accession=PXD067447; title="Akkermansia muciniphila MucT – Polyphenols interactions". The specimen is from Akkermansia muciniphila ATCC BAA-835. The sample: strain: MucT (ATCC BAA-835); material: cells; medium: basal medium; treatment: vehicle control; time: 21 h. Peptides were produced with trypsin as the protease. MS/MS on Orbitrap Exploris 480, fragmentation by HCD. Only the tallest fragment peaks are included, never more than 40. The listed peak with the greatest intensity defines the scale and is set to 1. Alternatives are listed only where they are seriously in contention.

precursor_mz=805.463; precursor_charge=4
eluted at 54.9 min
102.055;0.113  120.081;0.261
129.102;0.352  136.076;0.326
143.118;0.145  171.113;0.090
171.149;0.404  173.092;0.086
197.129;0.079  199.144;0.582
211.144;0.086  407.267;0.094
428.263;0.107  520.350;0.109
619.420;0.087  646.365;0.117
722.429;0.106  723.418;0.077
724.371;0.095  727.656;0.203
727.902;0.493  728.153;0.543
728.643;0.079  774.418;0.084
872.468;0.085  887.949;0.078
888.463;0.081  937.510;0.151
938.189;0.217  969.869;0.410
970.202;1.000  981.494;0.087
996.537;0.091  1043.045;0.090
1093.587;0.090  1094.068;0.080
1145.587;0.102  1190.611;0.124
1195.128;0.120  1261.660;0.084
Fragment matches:
y27+++ M+1: 970.202
b2: 199.144
y27++++ M+2: 728.153
y27++++ M+1: 727.902
y27+++: 969.869
a2: 171.149
imm F: 120.081
y27++++: 727.656
y17++: 937.510
y11: 1190.611
y6: 646.365
imm E: 102.055
int(PPVLI): 520.350
y4: 428.263
y13++: 724.371
int(VIPP): 407.267
y20++: 1093.587
int(PPVLIV): 619.420
y12: 1261.660
y16++: 887.949
Putative IDs:
1) VVIPPVLIVCPKSVLDVWAGETEKFAPGVR 90%
Modified residues: none | Chemical formula: C151H244N36O39S | Bonds covered: 10 of 29 | Protein match: Non-specific serine/threonine protein kinase (Amuc_1769, B2UMN1) | Organism: Akkermansia muciniphila | Observed mass: 3217.823 Da | Order taken from the database: P4-C10, P11-S13, L15-V17, G20-K24, F25-A26, P27-R30